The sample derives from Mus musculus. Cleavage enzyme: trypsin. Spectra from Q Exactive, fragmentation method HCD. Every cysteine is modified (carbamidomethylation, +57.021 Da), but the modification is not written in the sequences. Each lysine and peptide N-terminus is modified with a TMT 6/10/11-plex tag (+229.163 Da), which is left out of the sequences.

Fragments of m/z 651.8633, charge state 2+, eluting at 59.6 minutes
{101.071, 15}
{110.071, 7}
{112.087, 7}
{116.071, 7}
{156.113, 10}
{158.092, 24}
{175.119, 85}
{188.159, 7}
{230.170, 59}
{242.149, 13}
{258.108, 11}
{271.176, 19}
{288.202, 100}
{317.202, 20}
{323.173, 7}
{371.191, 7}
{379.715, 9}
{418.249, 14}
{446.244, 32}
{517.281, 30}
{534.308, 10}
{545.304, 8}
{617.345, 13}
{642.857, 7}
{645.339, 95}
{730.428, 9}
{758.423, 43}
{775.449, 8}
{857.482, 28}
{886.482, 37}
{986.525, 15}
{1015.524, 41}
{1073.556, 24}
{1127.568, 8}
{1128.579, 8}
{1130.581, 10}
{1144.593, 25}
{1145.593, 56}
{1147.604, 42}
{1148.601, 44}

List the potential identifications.
SEAQLQEIR
Reliability: confident

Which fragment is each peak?
- 175.12: y1
- 288.20: y2
- 545.30: y4
- 857.48: y7
- 986.53: y8
- 317.20: b1
- 446.24: b2
- 517.28: b3
- 645.34: b4
- 758.42: b5
- 886.48: b6
- 1015.52: b7
- 158.09: y1-NH3
- 271.18: y2-NH3
- 418.25: a2
- 617.35: a4
- 730.43: a5
- 642.86: parent-H2O^2
- 242.15: internal QL
- 258.11: internal QE
- 371.19: internal LQE
- 101.07: imm Q
- 112.09: imm R-NH3
- 230.17: intact tag

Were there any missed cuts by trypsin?
Missed cleavages: none.